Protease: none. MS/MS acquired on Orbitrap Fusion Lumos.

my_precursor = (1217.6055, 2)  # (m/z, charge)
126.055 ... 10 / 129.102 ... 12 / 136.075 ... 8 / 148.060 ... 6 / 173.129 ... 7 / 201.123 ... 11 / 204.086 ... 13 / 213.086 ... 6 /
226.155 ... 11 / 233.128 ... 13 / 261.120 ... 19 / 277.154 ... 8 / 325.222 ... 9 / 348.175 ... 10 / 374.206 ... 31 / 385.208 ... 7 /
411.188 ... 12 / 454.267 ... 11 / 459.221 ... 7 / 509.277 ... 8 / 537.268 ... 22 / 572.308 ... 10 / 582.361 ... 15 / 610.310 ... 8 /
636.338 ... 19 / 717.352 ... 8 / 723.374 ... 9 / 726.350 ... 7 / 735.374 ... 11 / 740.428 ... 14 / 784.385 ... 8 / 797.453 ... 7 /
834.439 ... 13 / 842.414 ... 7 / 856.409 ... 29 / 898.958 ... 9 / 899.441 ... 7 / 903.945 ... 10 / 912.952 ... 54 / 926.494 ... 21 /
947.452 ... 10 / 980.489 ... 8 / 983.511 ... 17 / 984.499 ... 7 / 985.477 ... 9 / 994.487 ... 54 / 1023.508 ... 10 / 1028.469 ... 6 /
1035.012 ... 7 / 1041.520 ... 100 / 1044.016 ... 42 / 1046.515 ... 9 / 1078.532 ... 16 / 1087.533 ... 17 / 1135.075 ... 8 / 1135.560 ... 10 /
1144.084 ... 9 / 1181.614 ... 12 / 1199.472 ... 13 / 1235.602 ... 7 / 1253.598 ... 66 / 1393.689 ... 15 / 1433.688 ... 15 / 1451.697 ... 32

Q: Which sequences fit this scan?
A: PKVEKSAGEDPDPTPYLYVSLE (99%)

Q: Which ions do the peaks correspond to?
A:
136.075  immonium Y
148.060  y1
173.129  int(SL-CO)
201.123  int(SL)
213.086  int(DP)
226.155  b2
277.154  int(YL)
325.222  b3
348.175  y3
374.206  int(PYL)
411.188  int(PDPT)
454.267  b4
459.221  int(PTPY)
537.268  int(PYLY)
572.308  int(PTPYL)
582.361  b5
610.310  y5
636.338  int(PYLYV)
717.352  b14-H2O++
723.374  int(PYLYVS)
726.350  b14++
735.374  int(PTPYLY)
740.428  b7
797.453  b8
856.409  b16++
903.945  b17-H2O++
912.952  b17++
926.494  b9
983.511  y8
985.477  b18-H2O++
994.487  b18++
1023.508  b10-H2O
1035.012  b19-H2O++
1041.520  b10
1044.016  b19++
1078.532  b20-H2O++
1087.533  b20++
1135.075  b21-H2O++
1135.560  b21-NH3++
1144.084  b21++
1181.614  y10
1235.602  b12-H2O
1253.598  b12
1393.689  y12
1433.688  b14-H2O
1451.697  b14

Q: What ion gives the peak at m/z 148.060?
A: m/z 148.060 = y1; the last residue (E), charge 1+.

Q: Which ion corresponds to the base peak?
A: The signal at m/z 1041.520 is annotated b10: the first 10 residues (PKVEKSAGED), charge 1+.

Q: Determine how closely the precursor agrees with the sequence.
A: +0.5 ppm, based on a calculated m/z of 1217.6048.

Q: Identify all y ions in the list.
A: y1, y3, y5, y8, y10 and y12.